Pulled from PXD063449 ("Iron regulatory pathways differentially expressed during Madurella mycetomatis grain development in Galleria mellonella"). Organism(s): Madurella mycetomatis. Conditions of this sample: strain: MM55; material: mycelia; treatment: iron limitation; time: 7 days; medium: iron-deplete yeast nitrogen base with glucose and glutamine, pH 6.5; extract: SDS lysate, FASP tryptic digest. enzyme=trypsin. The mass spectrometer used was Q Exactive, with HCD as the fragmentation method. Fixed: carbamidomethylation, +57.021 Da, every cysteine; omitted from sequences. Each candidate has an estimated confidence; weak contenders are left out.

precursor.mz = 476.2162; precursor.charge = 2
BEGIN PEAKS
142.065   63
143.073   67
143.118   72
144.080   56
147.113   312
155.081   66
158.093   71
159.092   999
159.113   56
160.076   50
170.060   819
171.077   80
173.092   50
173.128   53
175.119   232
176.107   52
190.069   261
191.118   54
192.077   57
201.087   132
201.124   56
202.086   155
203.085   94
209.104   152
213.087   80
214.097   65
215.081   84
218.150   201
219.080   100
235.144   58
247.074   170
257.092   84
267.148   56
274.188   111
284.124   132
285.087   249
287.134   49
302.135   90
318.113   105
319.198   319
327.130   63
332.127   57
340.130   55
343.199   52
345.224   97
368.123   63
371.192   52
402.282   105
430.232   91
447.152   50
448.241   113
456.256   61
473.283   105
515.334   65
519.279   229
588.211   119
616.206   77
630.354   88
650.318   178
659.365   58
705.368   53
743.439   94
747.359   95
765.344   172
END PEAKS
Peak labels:
147.113	y1 +K
218.150	y2 +A
319.198	y3 +T
448.241	y4 +E
519.279	y5 +A
650.318	y6 +M
765.344	y7 +D
201.124	y2-NH3
430.232	y4-H2O
284.124	internal AET-H2O
302.135	internal AET
318.113	internal DMA
332.127	internal MAE
447.152	internal DMAE
159.092	imm W
Candidates:
1. WDMAETAK [99%]
Formula: C41H62N10O14S | Monoisotopic mass: 950.4168 Da | Explained intensity: 38% | Bonds covered: 7 of 7 | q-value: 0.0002 | Source protein: Saccharopine dehydrogenase [NAD(+), L-lysine-forming] (MMYC01_209256, A0A175VVA7) | Residues: 216-223